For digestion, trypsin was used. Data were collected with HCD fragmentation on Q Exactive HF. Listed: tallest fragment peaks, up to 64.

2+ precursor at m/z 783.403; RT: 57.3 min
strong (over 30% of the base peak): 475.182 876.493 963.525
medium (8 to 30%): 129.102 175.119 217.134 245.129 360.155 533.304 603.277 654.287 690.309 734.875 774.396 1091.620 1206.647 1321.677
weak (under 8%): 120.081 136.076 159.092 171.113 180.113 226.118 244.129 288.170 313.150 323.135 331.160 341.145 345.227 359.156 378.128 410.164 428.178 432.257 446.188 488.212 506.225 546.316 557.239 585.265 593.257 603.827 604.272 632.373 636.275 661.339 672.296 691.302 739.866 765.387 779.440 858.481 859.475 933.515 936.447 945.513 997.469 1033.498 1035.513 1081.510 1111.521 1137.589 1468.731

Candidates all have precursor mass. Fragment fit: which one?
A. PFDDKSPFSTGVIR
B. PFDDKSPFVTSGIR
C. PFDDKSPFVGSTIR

Pick B, PFDDKSPFVTSGIR. Matched b and y ions stand at 18 for A, 22 for B and 20 for C.

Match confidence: 99%
Marked peaks:
- 175.119: y(1)
- 345.227: y(3)
- 432.257: y(4)
- 533.304: y(5)
- 632.373: y(6)
- 779.440: y(7)
- 876.493: y(8)
- 963.525: y(9)
- 1091.620: y(10)
- 546.316: y(10)++
- 1206.647: y(11)
- 603.827: y(11)++
- 1321.677: y(12)
- 661.339: y(12)++
- 1468.731: y(13)
- 734.875: y(13)++
- 245.129: b(2)
- 360.155: b(3)
- 475.182: b(4)
- 603.277: b(5)
- 690.309: b(6)
- 1033.498: b(9)
- 858.481: y(8)-H2O
- 859.475: y(8)-NH3
- 945.513: y(9)-H2O
- 585.265: b(5)-H2O
- 672.296: b(6)-H2O
- 217.134: a(2)
- 774.396: parent-H2O++
- 171.113: int GI
- 244.129: int DK
- 313.150: int DKS-H2O
- 331.160: int DKS
- 359.156: int DDK
- 378.128: int FDD
- 446.188: int DDKS
- 506.225: int FDDK
- 120.081: immonium F